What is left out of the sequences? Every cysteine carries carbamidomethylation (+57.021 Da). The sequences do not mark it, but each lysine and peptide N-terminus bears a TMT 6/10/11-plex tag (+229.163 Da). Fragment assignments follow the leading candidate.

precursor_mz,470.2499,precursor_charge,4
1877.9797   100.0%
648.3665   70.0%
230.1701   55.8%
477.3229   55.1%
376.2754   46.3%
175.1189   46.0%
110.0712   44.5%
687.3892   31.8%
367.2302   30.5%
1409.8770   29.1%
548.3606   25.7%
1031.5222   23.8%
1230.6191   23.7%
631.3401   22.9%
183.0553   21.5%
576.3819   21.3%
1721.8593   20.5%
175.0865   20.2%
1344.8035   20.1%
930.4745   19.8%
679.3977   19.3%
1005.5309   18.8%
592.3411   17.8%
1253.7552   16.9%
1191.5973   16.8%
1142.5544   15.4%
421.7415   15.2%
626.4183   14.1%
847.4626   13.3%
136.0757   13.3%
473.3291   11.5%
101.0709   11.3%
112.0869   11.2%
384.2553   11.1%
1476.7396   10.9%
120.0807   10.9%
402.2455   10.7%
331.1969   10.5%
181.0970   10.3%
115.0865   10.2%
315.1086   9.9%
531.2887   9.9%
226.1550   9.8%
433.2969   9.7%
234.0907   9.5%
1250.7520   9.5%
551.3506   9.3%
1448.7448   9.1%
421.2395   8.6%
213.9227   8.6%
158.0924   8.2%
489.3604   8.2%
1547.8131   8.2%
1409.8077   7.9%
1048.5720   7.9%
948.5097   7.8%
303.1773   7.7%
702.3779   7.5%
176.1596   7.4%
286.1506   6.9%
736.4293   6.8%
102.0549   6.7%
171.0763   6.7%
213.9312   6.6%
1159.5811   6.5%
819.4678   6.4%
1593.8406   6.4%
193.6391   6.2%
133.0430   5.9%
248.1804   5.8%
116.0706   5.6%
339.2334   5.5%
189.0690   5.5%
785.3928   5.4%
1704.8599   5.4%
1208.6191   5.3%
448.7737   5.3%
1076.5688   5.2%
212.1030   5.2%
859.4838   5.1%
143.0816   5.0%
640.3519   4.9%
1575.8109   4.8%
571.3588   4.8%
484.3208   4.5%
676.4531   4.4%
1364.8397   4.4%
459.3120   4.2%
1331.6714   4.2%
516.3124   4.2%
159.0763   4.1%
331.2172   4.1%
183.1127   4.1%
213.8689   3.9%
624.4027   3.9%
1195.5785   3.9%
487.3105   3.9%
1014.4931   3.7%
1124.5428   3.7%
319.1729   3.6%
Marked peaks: Q immonium (101.07) | E immonium (102.05) | R-NH3 immonium (112.09) | F immonium (120.08) | y1-NH3 (158.09) | y1 (175.12) | b1^2 (193.64) | cleaved tag (230.17) | y2-NH3 (286.15) | y2 (303.18) | y3 (402.25) | b2-NH3 (516.31) | y4 (531.29) | b3-NH3 (631.34) | b3 (648.37) | y5 (687.39) | b4-NH3 (702.38) | y6-NH3 (785.39) | a5 (819.47) | b5 (847.46) | y8 (930.47) | b6 (948.51) | b7 (1005.53) | y9-NH3 (1014.49) | y9 (1031.52) | a8 (1048.57) | b8 (1076.57) | y10-NH3 (1142.55) | y10 (1159.58) | b9 (1191.60) | y11 (1230.62) | a11 (1448.74) | b11 (1476.74) | a12 (1547.81) | b12 (1575.81) | prec (1877.98)
Peptide: RFDAQTGADREVQR [99%]
Mods: only the fixed ones | Molecular formula: C75[13C]4H129N26[15N]O26 | Calculated mass: 1876.9707 Da | Intensity explained: 46% | Source protein: 26S proteasome regulatory subunit 6B (PSMC4, P43686) | Position in protein: 274-287 | Organism: Homo sapiens | Precursor neutral mass: 1876.970 Da

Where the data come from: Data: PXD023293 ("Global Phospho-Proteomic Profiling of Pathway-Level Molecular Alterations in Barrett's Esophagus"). Sample from Homo sapiens. Sample details: material: esophageal biopsy; multiplexed: Barrett's esophagus, paired adjacent normal and non-Barrett's control biopsies. Cleaved with trypsin. Instrument for these spectra: Q Exactive HF-X. The peak lists were processed by MaxQuant, which moves fragments of known charge to their 1+ m/z.